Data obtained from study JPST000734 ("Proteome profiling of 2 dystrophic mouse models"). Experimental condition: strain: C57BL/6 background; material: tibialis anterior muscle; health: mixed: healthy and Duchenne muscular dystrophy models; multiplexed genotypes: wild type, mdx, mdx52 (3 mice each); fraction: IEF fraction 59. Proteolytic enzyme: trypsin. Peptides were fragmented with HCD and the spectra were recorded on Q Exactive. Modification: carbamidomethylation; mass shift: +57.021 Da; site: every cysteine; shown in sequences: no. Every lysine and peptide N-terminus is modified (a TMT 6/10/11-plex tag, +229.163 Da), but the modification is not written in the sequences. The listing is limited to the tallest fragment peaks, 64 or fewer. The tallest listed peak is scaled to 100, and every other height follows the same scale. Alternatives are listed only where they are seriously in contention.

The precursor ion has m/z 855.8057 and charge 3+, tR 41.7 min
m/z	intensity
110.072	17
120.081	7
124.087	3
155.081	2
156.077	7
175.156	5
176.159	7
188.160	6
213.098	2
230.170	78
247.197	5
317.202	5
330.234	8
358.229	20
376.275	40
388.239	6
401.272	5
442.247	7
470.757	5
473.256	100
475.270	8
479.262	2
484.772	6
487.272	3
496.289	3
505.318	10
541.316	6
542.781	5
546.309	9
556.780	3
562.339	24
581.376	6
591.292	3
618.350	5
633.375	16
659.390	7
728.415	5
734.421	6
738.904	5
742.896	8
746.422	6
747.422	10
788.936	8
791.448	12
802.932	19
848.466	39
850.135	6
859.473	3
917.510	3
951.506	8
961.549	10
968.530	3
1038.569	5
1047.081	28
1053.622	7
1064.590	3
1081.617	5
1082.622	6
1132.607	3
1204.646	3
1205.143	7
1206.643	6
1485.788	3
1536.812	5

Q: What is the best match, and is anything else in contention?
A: QDPIRELPGPGSQLGGTAGEK
Conf.: near certain

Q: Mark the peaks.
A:
- 155.081: PG internal
- 230.170: intact tag
- 330.234: a1
- 358.229: b1
- 376.275: y1
- 473.256: b2
- 484.772: b6++
- 496.289: PIRE internal
- 505.318: y2
- 541.316: b7++
- 562.339: y3
- 618.350: b9++
- 633.375: y4
- 734.421: y5
- 738.904: b12++
- 742.896: y14++
- 791.448: y6
- 802.932: b13++
- 848.466: y7
- 850.135: p-NH3+++
- 859.473: b14++
- 951.506: b6-NH3
- 961.549: y8
- 968.530: b6
- 1038.569: y19-NH3++
- 1047.081: y19++
- 1053.622: a7
- 1064.590: b7-NH3
- 1081.617: b7
- 1082.622: b7 isotope

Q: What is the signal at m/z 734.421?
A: It is y5 at m/z 734.421: the last 5 residues (TAGEK), charge 1+.

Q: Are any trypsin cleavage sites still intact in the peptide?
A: After R5; 1 in total.

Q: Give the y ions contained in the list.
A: y1, y2, y3, y4, y5, y6, y7, y8, y14 and y19.

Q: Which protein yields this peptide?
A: Translation initiation factor eIF2B subunit delta (Eif2b4, Q61749), residues 70 to 90.